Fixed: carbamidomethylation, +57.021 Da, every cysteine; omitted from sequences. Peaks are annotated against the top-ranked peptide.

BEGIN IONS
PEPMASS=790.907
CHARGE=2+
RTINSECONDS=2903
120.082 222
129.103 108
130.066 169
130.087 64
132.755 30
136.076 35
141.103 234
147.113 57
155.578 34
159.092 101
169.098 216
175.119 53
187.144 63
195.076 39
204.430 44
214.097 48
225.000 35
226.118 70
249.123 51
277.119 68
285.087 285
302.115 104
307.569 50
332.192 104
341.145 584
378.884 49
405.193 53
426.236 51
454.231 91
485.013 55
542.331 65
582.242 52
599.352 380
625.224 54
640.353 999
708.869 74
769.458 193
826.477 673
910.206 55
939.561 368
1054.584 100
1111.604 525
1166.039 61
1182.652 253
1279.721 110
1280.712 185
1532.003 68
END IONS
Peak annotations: y1 = 147.113, y3 = 332.192, y5 = 542.331, y6 = 599.352, y8 = 769.458, y9 = 826.477, y10 = 939.561, y11 = 1054.584, y12 = 1111.604, y13 = 1182.652, y14 = 1279.721, y14²⁺ = 640.353, b2 = 302.115, y1-H2O = 129.103, y1-NH3 = 130.087, PA-CO internal = 141.103, PA internal = 169.098, PAG internal = 226.118, DPAG internal = 341.145, PAGDI internal = 454.231, imm(W) = 159.092
Proposed sequence: WDPAGDIGGLGPLGQK [almost certain]
Modified residues: none
Molecular formula: C71H109N19O22
Theoretical neutral mass: 1579.7995 Da
Explained intensity: 73%
Species: Homo sapiens

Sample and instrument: The sample comes from Homo sapiens. Ions fragmented via HCD.